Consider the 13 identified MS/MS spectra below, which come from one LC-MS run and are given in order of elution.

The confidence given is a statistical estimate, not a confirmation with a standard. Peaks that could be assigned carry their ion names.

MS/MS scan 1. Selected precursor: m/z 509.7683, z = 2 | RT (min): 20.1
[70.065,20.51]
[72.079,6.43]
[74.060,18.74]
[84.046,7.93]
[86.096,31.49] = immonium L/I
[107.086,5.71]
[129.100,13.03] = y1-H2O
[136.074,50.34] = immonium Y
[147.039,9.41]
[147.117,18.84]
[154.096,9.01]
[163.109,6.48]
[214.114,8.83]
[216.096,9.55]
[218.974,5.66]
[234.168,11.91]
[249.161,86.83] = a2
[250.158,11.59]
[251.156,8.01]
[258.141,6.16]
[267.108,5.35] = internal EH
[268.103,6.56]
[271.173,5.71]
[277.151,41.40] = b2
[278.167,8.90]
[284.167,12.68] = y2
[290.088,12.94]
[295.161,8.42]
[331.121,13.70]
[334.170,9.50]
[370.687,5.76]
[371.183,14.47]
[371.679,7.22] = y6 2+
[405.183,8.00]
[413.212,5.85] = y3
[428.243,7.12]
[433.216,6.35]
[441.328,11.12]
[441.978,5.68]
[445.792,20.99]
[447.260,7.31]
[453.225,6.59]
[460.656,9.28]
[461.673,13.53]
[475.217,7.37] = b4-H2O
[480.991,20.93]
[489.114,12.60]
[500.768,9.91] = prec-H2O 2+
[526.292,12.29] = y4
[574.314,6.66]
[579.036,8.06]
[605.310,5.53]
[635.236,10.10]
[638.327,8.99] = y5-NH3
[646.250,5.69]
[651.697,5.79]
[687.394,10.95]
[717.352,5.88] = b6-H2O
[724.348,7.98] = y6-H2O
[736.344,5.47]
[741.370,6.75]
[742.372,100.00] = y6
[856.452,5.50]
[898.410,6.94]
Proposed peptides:
1. YISELEHK: fairly high
Neutral mass: 1017.522 Da

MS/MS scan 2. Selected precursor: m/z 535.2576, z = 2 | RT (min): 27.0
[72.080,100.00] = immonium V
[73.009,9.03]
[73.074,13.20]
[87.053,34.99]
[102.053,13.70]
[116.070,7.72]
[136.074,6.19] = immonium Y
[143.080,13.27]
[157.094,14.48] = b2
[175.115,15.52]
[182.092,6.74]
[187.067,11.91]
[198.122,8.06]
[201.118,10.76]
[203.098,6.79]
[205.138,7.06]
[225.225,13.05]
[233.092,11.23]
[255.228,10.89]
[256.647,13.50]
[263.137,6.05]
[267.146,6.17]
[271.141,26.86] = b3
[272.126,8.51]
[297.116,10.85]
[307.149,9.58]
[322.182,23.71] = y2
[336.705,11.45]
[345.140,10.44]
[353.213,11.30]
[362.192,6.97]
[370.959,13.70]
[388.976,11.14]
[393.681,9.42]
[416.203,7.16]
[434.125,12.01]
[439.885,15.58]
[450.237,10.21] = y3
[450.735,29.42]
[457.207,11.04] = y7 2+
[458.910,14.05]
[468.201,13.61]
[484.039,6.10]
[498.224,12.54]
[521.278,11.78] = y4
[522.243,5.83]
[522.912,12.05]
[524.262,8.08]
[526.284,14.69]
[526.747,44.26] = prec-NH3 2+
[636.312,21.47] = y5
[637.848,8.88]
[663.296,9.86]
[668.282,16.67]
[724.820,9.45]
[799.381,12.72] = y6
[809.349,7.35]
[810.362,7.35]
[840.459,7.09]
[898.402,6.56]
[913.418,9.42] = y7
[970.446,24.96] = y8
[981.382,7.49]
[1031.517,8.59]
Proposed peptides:
1. VGNYDAQFR: high
Neutral mass: 1068.501 Da

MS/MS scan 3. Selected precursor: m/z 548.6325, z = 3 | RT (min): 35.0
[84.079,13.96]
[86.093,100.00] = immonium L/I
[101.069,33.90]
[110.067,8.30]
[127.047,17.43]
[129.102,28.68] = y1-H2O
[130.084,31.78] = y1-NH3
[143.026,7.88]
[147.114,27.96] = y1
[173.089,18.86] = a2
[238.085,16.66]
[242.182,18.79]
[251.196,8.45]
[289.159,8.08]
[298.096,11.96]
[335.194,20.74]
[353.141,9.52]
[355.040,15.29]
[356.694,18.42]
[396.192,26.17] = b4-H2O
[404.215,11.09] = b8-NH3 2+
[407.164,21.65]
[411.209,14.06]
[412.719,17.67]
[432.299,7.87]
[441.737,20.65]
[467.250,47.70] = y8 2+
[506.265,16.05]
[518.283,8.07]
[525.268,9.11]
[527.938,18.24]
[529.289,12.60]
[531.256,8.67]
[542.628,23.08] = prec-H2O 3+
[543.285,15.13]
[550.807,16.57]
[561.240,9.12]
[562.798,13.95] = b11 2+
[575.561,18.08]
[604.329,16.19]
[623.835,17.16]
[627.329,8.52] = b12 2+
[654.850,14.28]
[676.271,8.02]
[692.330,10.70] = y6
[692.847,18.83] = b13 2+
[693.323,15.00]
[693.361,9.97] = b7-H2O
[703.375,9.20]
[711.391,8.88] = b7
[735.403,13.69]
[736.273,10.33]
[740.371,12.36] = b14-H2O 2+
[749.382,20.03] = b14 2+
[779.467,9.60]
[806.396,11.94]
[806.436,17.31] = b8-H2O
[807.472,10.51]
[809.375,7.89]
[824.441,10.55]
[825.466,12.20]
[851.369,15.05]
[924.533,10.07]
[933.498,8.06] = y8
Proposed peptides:
1. EAGRPTVLKGDEMLK: fairly high
Neutral mass: 1642.876 Da

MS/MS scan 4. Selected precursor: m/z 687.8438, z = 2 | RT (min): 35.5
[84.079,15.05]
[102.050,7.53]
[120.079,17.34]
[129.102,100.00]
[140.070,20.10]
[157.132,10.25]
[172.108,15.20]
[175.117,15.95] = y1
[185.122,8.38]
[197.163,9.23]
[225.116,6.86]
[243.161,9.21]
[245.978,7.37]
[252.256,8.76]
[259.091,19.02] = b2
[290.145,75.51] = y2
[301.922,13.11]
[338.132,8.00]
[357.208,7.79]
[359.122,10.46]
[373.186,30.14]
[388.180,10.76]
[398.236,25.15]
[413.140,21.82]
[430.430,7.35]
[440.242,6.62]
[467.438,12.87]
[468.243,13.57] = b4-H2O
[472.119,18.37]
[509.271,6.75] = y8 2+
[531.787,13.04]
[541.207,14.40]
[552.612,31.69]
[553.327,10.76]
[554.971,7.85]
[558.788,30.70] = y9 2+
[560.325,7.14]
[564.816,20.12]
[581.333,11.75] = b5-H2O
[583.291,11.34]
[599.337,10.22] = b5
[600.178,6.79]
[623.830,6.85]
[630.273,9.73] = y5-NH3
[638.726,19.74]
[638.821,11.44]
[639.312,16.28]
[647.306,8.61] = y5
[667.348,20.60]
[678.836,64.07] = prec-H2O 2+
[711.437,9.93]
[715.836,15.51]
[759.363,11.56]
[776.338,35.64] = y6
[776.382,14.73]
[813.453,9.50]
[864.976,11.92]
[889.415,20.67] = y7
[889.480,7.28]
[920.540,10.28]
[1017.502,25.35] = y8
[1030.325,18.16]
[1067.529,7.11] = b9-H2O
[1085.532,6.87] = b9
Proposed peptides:
1. EEVKIEIEDDR: high
Neutral mass: 1373.673 Da

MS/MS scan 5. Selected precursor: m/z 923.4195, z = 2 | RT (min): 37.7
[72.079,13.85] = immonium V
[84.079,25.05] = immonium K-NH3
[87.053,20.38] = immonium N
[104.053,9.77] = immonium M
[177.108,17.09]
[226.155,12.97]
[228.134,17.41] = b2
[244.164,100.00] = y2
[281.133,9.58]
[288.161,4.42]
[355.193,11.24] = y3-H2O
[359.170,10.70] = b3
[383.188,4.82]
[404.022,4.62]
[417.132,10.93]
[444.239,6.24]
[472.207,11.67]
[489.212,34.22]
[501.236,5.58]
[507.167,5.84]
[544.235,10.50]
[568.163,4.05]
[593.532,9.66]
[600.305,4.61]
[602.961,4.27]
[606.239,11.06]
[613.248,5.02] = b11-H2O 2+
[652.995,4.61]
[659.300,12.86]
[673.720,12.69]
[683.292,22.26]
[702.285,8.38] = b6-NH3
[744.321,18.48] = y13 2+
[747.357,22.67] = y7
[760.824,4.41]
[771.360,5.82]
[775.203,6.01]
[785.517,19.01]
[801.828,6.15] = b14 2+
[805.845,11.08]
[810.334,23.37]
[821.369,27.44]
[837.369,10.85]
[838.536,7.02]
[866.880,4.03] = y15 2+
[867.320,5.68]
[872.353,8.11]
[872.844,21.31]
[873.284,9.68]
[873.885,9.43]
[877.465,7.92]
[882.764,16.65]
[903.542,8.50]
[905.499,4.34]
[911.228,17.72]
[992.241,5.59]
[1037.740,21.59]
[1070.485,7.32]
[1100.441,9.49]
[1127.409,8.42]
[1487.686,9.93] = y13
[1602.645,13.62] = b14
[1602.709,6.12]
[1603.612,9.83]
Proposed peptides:
1. INMTC(+57.02)VNHESGMVEPK: fairly high
Neutral mass: 1844.824 Da

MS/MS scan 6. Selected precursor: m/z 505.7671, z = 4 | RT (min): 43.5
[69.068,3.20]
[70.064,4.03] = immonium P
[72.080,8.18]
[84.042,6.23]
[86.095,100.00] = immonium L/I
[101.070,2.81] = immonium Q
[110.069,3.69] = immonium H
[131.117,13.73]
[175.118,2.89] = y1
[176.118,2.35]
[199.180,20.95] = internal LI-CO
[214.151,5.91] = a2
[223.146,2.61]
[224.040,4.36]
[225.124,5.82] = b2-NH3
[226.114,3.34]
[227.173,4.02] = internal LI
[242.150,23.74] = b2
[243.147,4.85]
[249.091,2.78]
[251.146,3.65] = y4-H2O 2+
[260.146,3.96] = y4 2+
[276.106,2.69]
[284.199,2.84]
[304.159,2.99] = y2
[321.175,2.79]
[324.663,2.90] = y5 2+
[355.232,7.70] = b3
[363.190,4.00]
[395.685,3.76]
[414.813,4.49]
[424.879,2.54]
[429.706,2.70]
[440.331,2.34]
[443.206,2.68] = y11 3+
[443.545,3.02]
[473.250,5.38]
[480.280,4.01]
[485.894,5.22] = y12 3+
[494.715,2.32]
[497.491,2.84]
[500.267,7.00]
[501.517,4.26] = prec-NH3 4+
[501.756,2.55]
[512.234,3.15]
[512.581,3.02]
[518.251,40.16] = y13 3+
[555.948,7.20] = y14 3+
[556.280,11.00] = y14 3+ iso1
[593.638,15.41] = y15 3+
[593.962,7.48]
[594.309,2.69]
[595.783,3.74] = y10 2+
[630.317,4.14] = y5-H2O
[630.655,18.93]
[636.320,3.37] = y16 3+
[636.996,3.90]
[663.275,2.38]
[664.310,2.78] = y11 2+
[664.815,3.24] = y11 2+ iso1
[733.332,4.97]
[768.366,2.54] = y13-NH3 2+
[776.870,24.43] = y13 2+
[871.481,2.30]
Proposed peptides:
1. IQLIPQHLQEGDESKER: high
Neutral mass: 2019.039 Da

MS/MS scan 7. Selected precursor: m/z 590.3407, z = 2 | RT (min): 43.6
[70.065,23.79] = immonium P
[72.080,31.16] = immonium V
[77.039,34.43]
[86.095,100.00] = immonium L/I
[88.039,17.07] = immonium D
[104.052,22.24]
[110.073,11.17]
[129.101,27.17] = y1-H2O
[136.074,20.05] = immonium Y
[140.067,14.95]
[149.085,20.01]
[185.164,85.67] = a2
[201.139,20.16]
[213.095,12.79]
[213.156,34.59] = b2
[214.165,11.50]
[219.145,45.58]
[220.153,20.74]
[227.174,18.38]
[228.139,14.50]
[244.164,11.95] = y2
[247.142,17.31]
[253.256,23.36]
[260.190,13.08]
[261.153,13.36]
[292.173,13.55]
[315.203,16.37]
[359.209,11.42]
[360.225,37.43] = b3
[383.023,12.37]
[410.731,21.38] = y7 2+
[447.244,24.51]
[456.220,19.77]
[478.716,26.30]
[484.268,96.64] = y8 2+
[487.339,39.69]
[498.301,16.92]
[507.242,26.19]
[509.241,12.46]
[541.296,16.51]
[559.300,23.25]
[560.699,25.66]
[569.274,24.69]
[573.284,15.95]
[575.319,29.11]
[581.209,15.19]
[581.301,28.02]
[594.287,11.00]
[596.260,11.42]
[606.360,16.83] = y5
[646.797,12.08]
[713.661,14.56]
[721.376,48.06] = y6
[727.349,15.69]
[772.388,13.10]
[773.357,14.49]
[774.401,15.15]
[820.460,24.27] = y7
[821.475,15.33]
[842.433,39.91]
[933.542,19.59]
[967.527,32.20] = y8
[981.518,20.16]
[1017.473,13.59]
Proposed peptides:
1. VIFVDYAKPK: fairly high
Neutral mass: 1178.667 Da

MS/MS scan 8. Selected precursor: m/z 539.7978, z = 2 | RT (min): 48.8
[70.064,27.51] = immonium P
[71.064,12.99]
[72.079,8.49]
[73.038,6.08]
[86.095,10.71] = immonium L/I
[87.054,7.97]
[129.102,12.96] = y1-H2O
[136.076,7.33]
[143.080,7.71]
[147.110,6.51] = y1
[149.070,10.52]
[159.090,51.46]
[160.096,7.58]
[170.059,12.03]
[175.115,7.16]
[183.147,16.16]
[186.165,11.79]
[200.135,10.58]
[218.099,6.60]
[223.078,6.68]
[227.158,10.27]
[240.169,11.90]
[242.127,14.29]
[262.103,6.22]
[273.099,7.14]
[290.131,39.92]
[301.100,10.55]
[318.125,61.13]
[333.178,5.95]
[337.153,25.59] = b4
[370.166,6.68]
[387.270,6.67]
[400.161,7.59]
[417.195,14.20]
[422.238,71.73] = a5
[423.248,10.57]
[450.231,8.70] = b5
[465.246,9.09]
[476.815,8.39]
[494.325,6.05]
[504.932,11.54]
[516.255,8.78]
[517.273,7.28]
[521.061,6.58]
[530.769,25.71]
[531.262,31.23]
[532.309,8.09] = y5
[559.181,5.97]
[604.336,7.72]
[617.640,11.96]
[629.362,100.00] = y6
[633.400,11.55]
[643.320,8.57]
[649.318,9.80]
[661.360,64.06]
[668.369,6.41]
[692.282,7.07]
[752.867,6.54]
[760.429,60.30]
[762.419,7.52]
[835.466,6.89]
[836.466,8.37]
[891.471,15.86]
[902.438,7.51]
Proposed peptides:
1. (-17.03)-QAGPIPGINTK: fairly high
Neutral mass: 1077.581 Da

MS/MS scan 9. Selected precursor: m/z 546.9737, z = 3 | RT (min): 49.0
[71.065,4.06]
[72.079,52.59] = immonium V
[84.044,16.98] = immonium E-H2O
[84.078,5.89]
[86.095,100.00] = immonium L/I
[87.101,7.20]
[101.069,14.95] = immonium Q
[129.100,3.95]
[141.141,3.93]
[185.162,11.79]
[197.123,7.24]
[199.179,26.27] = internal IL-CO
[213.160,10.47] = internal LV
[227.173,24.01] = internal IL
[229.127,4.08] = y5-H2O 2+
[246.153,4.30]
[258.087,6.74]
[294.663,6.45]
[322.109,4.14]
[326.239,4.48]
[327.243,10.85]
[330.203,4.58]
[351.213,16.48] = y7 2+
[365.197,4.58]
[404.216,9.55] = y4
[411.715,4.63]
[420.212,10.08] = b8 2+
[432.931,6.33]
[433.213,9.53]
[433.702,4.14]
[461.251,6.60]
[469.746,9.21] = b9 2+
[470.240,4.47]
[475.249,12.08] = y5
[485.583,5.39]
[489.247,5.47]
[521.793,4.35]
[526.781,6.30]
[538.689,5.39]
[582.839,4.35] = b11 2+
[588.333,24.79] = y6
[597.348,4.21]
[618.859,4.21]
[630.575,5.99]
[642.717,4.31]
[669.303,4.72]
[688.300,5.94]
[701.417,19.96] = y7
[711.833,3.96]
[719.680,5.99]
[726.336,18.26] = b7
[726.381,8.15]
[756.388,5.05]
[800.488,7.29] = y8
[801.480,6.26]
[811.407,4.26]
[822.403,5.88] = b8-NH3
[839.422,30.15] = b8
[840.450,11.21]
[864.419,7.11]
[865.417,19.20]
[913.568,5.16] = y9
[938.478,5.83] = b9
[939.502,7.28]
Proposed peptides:
1. KPAEDGQLVILAAGEK: fairly high
Neutral mass: 1637.899 Da

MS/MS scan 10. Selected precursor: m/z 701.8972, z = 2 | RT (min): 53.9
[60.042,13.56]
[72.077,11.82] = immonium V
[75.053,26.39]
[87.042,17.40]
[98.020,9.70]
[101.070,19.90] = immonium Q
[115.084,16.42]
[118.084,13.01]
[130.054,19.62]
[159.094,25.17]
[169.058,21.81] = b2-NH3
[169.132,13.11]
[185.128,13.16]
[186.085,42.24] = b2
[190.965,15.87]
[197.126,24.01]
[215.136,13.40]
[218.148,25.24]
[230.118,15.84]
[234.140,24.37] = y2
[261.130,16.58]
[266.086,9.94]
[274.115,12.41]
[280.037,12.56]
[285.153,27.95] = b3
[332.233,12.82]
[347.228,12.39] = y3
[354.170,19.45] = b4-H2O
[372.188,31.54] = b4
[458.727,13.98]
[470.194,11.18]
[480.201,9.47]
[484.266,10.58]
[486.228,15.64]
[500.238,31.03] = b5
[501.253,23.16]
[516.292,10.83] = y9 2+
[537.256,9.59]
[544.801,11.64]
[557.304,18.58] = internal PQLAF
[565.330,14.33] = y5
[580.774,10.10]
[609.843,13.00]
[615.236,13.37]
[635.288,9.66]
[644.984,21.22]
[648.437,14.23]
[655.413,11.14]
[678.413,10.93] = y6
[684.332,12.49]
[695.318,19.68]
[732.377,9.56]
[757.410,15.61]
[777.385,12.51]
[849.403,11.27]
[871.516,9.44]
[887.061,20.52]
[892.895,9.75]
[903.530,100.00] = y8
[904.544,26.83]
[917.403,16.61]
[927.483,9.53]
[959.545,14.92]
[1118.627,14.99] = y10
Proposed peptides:
1. GQVSQPQLAFISK: fairly high
Neutral mass: 1401.780 Da

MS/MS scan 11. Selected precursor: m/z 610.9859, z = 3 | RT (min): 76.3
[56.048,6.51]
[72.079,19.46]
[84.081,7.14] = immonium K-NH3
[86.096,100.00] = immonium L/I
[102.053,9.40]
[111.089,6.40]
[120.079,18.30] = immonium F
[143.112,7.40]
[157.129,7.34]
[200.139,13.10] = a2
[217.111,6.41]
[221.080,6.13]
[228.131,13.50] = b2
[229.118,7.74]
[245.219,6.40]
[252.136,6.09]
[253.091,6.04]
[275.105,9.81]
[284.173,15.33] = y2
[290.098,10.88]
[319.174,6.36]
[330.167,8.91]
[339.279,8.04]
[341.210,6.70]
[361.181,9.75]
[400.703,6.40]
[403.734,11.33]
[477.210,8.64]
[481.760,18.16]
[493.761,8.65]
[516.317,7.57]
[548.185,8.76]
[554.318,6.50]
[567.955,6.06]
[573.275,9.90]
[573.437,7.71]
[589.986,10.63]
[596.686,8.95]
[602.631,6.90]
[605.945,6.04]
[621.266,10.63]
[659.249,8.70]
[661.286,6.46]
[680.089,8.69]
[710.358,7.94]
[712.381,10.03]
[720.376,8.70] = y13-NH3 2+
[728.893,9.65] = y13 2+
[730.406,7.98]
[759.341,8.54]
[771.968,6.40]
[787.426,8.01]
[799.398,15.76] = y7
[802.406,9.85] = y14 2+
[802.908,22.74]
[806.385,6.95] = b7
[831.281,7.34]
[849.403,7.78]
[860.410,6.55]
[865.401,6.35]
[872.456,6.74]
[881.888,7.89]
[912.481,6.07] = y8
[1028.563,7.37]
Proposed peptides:
1. LNM(+15.99)GLNFILSAELDHK: fairly high
Neutral mass: 1829.936 Da

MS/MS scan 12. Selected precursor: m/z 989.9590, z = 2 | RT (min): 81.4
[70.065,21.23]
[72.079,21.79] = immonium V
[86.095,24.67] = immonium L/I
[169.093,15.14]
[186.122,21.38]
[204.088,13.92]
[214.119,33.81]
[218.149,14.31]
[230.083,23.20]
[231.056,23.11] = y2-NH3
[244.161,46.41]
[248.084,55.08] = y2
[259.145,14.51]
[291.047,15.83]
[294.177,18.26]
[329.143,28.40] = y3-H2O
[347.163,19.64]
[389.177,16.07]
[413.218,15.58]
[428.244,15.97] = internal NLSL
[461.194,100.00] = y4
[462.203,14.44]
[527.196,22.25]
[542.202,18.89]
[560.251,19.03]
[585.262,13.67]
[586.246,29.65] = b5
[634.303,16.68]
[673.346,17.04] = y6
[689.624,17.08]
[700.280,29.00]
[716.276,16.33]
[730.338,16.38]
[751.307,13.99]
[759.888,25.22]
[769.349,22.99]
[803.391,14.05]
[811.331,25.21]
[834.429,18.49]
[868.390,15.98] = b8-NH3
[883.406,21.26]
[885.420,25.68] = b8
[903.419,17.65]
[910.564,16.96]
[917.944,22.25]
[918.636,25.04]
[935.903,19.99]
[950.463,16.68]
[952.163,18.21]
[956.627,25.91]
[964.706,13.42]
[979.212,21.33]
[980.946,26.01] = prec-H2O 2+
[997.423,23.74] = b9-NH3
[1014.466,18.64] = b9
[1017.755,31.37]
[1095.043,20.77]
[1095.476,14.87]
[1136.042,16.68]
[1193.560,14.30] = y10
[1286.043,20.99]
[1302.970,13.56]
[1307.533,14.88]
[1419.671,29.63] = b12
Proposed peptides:
1. EDNNLSLVEYELVNVDN: fairly high
Neutral mass: 1977.903 Da

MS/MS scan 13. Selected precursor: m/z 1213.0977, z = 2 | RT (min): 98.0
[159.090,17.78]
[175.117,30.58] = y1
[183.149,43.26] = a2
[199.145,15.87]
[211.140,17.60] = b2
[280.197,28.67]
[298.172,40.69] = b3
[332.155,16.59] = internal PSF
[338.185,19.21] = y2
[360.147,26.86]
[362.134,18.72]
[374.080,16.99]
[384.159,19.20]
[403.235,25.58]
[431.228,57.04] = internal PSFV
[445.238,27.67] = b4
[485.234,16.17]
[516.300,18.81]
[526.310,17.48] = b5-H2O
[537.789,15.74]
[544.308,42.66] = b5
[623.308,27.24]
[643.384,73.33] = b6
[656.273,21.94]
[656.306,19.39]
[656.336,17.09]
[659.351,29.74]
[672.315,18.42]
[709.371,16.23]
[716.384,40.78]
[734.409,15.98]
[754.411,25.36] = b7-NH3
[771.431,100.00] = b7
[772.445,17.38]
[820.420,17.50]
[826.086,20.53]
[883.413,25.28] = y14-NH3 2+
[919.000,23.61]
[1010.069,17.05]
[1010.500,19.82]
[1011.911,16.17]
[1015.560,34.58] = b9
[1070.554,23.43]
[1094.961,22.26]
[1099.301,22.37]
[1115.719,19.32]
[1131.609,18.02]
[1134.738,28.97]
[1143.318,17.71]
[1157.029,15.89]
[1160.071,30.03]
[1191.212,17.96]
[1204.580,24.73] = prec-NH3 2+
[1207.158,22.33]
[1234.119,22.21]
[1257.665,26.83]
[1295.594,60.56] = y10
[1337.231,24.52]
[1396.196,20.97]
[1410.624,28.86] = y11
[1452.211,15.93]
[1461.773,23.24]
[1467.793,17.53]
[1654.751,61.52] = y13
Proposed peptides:
1. LPSFVVQPFDPTSYYAQFYR: high
Neutral mass: 2424.181 Da

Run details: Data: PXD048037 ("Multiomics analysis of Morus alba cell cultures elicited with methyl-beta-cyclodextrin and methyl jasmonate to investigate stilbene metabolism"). The analysed material came from Morus alba. Recorded for this sample: material: suspension culture cells; extract: total protein, phenol extraction, tryptic digest. Digestion was done with trypsin. For these measurements the instrument was 6550 iFunnel Q-TOF LC/MS and fragmentation was done by CID.